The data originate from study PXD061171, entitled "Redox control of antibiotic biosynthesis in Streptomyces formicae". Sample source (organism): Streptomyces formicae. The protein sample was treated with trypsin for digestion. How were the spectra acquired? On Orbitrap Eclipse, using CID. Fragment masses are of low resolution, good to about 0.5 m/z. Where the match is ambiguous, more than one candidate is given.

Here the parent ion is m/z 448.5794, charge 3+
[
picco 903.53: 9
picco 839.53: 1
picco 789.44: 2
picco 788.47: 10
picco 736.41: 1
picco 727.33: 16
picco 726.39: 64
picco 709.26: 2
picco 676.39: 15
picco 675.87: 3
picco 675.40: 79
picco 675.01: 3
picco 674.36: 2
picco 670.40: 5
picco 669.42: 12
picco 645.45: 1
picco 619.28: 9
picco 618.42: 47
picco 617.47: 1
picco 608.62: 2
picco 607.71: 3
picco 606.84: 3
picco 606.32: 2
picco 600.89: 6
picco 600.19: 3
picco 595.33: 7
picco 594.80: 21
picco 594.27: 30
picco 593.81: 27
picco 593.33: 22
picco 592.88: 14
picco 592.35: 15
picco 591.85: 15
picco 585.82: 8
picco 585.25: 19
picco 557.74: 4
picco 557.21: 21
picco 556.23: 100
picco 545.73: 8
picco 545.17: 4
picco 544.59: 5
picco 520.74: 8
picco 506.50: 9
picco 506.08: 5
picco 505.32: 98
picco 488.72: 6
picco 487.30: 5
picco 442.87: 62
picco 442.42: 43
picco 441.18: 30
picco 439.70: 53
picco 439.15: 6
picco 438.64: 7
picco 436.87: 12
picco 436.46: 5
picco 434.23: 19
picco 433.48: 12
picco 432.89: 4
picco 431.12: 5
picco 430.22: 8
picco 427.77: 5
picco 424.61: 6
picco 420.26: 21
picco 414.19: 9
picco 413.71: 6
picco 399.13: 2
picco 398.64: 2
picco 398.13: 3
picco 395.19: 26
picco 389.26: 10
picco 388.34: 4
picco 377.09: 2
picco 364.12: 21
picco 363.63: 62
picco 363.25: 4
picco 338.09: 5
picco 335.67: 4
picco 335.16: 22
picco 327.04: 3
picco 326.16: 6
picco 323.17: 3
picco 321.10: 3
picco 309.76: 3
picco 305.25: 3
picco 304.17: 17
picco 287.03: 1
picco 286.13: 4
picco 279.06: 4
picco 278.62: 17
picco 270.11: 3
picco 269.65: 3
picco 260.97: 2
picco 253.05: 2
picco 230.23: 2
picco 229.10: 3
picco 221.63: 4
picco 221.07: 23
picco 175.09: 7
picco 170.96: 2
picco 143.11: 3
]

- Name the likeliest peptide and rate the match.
  [TMTpro]-EALGIDHER
Confidence in the match: 0.99

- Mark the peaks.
  y1 (175.09), y3++ (221.07), y4++ (278.62), y2-H2O (286.13), y2 (304.17), y5++ (335.16), y6++ (363.63), y7++ (420.26), b1 (434.23), y3 (441.18), prec-H2O+++ (442.87), b2-H2O (487.30), b2 (505.32), y4 (556.23), y4 isotope (557.21), b8++ (585.25), b3 (618.42), b3 isotope (619.28), y5 (669.42), y5 isotope (670.40), b4 (675.40), y6 (726.39), y6 isotope (727.33), b5 (788.47), b5 isotope (789.44), y7 (839.53), b6 (903.53)

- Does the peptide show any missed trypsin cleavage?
  Missed cleavages: none.

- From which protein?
  Adenine deaminase (KY5_2662c, A0A291Q7C1), residues 288 to 296.

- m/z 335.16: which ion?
  For m/z 335.16, the assignment is y5++: the last 5 residues (IDHER), charge 2+.

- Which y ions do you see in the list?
  y1, y2, y3, y4, y5, y6 and y7.